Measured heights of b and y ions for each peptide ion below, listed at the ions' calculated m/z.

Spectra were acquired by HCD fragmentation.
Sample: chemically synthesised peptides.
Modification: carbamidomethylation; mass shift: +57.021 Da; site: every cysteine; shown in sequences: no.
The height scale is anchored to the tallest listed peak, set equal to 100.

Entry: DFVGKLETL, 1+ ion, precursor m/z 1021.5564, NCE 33
132.102 / 1 "y1"
233.150 / 7 "y2"
263.103 / 100 "b2"
362.171 / 44 "b3"
419.193 / 25 "b4"
475.276 / 2 "y4"
547.287 / 16 "b5"
603.371 / 16 "y5"
660.372 / 90 "b6"
759.461 / 6 "y7"
789.414 / 33 "b7"
890.462 / 8 "b8"
906.529 / 3 "y8"

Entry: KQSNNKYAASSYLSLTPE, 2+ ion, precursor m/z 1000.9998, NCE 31
148.060 / 2 "y1"
245.113 / 100 "y2"
257.161 / 1 "b2"
344.193 / 2 "b3"
346.161 / 22 "y3"
458.236 / 1 "b4"
459.245 / 1 "y4"
546.277 / 1 "y5"
546.775 / 1 "b10^2+"
572.279 / 4 "b5"
590.291 / 2 "b11^2+"
671.823 / 4 "b12^2+"
700.374 / 5 "b6"
715.364 / 2 "y13^2+"
728.365 / 5 "b13^2+"
771.881 / 6 "b14^2+"
772.386 / 7 "y14^2+"
828.423 / 5 "b15^2+"
829.407 / 2 "y15^2+"
863.437 / 3 "b7"
878.947 / 6 "b16^2+"
927.473 / 1 "b17^2+"
934.474 / 4 "b8"
1005.511 / 6 "b9"
1092.543 / 3 "b10"
1179.575 / 2 "b11"
1342.639 / 3 "b12"
1455.723 / 3 "b13"
1542.755 / 1 "b14"
1543.764 / 2 "y14"
1655.839 / 2 "b15"
1756.886 / 4 "b16"

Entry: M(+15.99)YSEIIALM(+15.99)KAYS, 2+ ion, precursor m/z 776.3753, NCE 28
269.113 / 22 "y2"
311.106 / 100 "b2"
398.138 / 32 "b3"
468.245 / 25 "y4"
513.289 / 8 "y9^2+"
527.181 / 40 "b4"
606.804 / 8 "b10^2+"
615.281 / 24 "y5"
640.265 / 36 "b5"
642.322 / 11 "b11^2+"
728.365 / 21 "y6"
753.349 / 13 "b6"
799.402 / 36 "y7"
824.386 / 16 "b7"
912.486 / 35 "y8"
937.470 / 12 "b8"
1025.570 / 11 "y9"
1084.505 / 8 "b9"
1154.613 / 9 "y10"
1241.645 / 16 "y11"
1283.637 / 13 "b11"

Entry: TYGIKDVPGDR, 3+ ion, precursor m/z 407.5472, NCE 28
175.119 / 18 "y1"
222.614 / 53 "y4^2+"
265.118 / 13 "b2"
290.146 / 2 "y2"
322.140 / 7 "b3"
339.676 / 3 "b6^2+"
347.167 / 30 "y3"
389.211 / 1 "b7^2+"
393.709 / 31 "y7^2+"
435.224 / 1 "b4"
444.220 / 100 "y4"
450.251 / 3 "y8^2+"
478.762 / 45 "y9^2+"
543.289 / 17 "y5"
560.293 / 22 "y10^2+"
563.319 / 1 "b5"
658.315 / 31 "y6"
678.346 / 13 "b6"
777.414 / 5 "b7"
786.410 / 11 "y7"

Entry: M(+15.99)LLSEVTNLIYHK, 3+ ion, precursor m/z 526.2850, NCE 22
147.113 / 3 "y1"
261.127 / 19 "b2"
280.663 / 1 "y4^2+"
284.172 / 3 "y2"
337.205 / 1 "y5^2+"
374.211 / 14 "b3"
394.227 / 4 "y6^2+"
444.751 / 10 "y7^2+"
447.235 / 11 "y3"
494.285 / 9 "y8^2+"
558.806 / 7 "y9^2+"
560.319 / 15 "y4"
590.285 / 5 "b5"
602.322 / 57 "y10^2+"
658.864 / 100 "y11^2+"
673.403 / 7 "y5"
689.354 / 5 "b6"
715.406 / 14 "y12^2+"
787.446 / 8 "y6"
790.401 / 2 "b7"
888.494 / 5 "y7"
904.444 / 4 "b8"
1017.529 / 1 "b9"

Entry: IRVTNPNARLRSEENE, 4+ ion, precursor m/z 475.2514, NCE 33
135.600 / 1 "b2^2+"
148.060 / 16 "y1"
185.134 / 1 "b3^2+"
235.658 / 2 "b4^2+"
262.103 / 1 "y2"
270.192 / 12 "b2"
292.679 / 2 "b5^2+"
341.206 / 1 "b6^2+"
369.261 / 7 "b3"
398.227 / 1 "b7^2+"
406.534 / 1 "y10^3+"
431.262 / 1 "b11^3+"
433.746 / 1 "b8^2+"
460.272 / 1 "b12^3+"
470.309 / 18 "b4"
503.287 / 10 "b13^3+"
516.757 / 1 "y8^2+"
546.301 / 38 "b14^3+"
568.338 / 1 "b10^2+"
584.315 / 100 "b15^3+"
595.638 / 1 "y15^3+"
609.297 / 5 "y10^2+"
657.823 / 18 "y11^2+"
681.404 / 1 "b6"
714.845 / 1 "y12^2+"